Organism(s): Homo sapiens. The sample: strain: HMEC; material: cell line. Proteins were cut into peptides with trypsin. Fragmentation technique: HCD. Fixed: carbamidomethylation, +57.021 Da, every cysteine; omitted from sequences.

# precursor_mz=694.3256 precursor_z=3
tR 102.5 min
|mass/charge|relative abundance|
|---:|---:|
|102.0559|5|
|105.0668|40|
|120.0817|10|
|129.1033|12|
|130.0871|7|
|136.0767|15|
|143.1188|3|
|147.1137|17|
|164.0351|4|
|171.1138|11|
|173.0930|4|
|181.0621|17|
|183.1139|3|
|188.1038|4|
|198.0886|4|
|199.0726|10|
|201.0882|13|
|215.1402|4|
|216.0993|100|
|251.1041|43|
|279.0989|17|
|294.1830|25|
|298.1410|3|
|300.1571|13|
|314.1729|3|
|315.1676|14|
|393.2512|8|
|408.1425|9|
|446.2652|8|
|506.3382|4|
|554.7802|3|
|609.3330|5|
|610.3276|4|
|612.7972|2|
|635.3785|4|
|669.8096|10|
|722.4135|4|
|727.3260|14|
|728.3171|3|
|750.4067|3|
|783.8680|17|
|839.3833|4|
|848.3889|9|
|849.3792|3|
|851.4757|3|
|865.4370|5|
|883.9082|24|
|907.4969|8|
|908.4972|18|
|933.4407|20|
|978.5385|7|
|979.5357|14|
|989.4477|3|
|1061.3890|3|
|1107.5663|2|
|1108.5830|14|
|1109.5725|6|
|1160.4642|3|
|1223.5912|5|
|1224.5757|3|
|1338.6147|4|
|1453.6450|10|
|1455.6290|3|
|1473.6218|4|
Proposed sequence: SQVAELN(deam)DDDKDDEIVFK
Confidence in the match: almost certain
Error: +3.1 ppm
Intensity explained: 61%
Bond coverage: 15 of 17
Protein match: MKI67 FHA domain-interacting nucleolar phosphoprotein (NIFK, Q9BYG3)
Protein positions: 247-264
Observed mass: 2079.955 Da
Peaks accounted for: 216.0993 b2, 294.1830 y2, 883.9082 y15(2+), 933.4407 y16(2+), 147.1137 y1, 783.8680 y13(2+), 727.3260 y12(2+), 315.1676 b3, 201.0882 internal-AE, 300.1571 internal-VAE, 129.1033 y1-18, 171.1138 internal-VA, 199.0726 b2-17, 120.0817 imm F, 669.8096 y11(2+), 1453.6450 y12, 848.3889 y14(2+), 393.2512 y3, 130.0871 y1-17, 102.0559 imm E, 865.4370 y7, 1223.5912 y10, 173.0930 internal-AE-28, 1338.6147 y11, 610.3276 b6-18, 506.3382 y4, 839.3833 y14-18(2+), 188.1038 a2, 635.3785 y5, 198.0886 b2-18, 143.1188 internal-VA-28, 298.1410 b3-17, 314.1729 internal-AEL, 554.7802 y9(2+), 750.4067 y6